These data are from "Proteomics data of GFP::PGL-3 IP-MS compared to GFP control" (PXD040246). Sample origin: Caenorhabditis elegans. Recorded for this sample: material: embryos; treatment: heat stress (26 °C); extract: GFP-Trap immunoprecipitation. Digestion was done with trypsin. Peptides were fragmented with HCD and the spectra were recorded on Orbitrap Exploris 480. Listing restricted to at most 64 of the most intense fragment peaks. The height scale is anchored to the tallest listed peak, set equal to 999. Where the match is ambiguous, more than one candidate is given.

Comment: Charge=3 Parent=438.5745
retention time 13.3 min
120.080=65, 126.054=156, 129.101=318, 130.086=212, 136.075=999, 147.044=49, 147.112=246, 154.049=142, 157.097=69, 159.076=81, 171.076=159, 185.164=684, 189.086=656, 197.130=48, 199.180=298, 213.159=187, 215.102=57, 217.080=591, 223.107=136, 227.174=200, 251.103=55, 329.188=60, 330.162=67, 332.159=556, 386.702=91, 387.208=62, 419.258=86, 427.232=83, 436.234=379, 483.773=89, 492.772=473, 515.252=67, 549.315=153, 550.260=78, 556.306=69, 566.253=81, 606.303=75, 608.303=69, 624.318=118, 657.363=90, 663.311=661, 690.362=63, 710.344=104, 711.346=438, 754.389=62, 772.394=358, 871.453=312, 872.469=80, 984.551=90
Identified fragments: 147.112 -> y1 +K; 419.258 -> y4 +GSK; 556.306 -> y5 +H; 657.363 -> y6 +T; 329.188 -> y6^2; 772.394 -> y7 +D; 386.702 -> y7^2; 871.453 -> y8 +V; 436.234 -> y8^2; 984.551 -> y9 +L; 492.772 -> y9^2; 549.315 -> y10^2 +I; 217.080 -> b2 +SE; 330.162 -> b3 +I; 129.101 -> y1-H2O; 130.086 -> y1-NH3; 754.389 -> y7-H2O; 427.232 -> y8-H2O^2; 483.773 -> y9-H2O^2; 189.086 -> a2
Sequence: SEILVDTHGSKK
Conf.: 99%
Chemical formula: C56H96N16O20
Precursor error: +2.3 ppm
Matched intensity: 43%
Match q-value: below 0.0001
From protein: 3-hydroxyisobutyryl-CoA hydrolase, mitochondrial (hach-1, Q19278)
Protein positions: 34-45
Organism: Caenorhabditis elegans
Neutral mass: 1312.702 Da
Order not shown by the fragments: S1-E2, G9-K11